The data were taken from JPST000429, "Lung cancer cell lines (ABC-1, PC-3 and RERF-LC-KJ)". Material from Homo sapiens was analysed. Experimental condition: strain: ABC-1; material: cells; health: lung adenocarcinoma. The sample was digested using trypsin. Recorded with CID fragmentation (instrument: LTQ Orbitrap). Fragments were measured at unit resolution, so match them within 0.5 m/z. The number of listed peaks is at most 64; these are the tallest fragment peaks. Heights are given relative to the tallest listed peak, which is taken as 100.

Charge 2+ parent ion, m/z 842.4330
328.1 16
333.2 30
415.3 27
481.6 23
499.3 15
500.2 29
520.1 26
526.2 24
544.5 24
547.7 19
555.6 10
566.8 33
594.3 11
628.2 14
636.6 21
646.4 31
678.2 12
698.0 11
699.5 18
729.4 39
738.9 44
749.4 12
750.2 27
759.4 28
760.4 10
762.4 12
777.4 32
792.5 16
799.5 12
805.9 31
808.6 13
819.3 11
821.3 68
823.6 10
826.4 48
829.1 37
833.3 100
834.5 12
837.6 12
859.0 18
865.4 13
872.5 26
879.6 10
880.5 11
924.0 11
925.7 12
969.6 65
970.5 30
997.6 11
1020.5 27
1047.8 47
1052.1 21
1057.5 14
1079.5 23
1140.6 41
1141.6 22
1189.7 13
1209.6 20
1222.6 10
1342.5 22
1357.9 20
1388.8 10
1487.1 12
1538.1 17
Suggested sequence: TPESEGNPLLEQLEK
Confidence: 0.99
Modifications: none; Formula: C72H118N18O28; Share of listed intensity explained: 31%; Bonds covered: 7 of 14; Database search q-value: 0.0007; Protein: Jun dimerization protein 2 (JDP2, Q8WYK2); Residues: 148-162; Species: Homo sapiens; Stretches of unproven order: T1-E3, G6-N7, E11-K15
Annotated peaks: b3 328.1 | b4 415.3 | y4-H2O 499.3 | b5-H2O 526.2 | y5 646.4 | y6 759.4 | y6 isotope 760.4 | precursor-H2O²⁺ 833.3 | y7 872.5 | y8 969.6 | y8 isotope 970.5 | b10-H2O 1020.5 | y10 1140.6 | y10 isotope 1141.6